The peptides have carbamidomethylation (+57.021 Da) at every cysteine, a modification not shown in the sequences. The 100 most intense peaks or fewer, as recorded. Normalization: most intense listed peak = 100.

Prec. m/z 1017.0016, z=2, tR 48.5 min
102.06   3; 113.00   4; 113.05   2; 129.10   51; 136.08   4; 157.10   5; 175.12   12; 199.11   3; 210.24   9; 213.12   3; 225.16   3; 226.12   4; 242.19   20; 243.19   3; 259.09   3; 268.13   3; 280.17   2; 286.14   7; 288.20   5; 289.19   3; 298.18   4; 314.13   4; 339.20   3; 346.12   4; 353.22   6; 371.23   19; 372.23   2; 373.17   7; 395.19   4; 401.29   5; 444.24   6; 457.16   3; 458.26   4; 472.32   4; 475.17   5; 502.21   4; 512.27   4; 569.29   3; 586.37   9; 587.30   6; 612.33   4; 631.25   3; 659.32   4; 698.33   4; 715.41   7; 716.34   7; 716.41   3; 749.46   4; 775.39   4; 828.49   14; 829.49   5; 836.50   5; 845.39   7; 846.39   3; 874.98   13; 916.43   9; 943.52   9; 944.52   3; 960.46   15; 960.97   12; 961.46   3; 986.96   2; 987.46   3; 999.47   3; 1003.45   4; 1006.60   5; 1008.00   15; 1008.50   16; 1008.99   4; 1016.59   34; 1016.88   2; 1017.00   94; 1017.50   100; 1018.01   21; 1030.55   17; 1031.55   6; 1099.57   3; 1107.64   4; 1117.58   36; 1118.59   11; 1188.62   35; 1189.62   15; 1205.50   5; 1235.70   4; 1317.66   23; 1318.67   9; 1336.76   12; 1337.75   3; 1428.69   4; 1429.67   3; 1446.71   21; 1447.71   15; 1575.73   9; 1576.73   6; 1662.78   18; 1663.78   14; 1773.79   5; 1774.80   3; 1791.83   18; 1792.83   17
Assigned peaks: 102.06 imm E, 175.12 y_1, 225.16 b_2-17, 242.19 b_2, 243.19 b_2 isotope, 259.09 internal-EE, 288.20 y_2, 346.12 internal-ESE, 353.22 b_3-18, 371.23 b_3, 372.23 b_3 isotope, 401.29 y_3, 458.26 b_4, 472.32 y_4, 475.17 internal-ESEE, 569.29 b_5-18, 586.37 y_5, 587.30 b_5, 698.33 b_6-18, 715.41 y_6, 716.34 b_6, 716.41 y_6 isotope, 828.49 y_7, 829.49 y_7 isotope, 845.39 b_7, 846.39 b_7 isotope, 916.43 b_8, 943.52 y_8, 960.46 y_17^2+, 960.97 y_17^2+ isotope, 961.46 y_17^2+ 2nd isotope, 1003.45 b_9, 1008.00 p-18^2+, 1008.50 p-18^2+ isotope, 1008.99 p-18^2+ 2nd isotope, 1017.00 p^2+, 1017.50 p^2+ isotope, 1018.01 p^2+ 2nd isotope, 1030.55 y_9, 1031.55 y_9 isotope, 1099.57 y_10-18, 1117.58 y_10, 1118.59 y_10 isotope, 1188.62 y_11, 1189.62 y_11 isotope, 1205.50 b_11, 1317.66 y_12, 1318.67 y_12 isotope, 1428.69 y_13-18, 1429.67 y_13-17, 1446.71 y_13, 1447.71 y_13 isotope, 1575.73 y_14, 1576.73 y_14 isotope, 1662.78 y_15, 1663.78 y_15 isotope, 1773.79 y_16-18, 1774.80 y_16-18 isotope, 1791.83 y_16, 1792.83 y_16 isotope
ID: LKESEEEASSDLENALIR
P(correct): 90%
Modified residues: none; Formula: C84H141N23O35; Error: -3.6 ppm; Intensity explained: 75%; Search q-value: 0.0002; Protein match: Rootletin-like isoform X1 (LOC116290534, A0A6P8HCS5); Protein positions: 248-265; Neutral mass: 2031.989 Da

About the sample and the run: Species: Actinia fragacea. The sample: extract: SDT buffer protein extract, trypsin digest. For digestion, trypsin was used. Instrument: Q Exactive HF, HCD.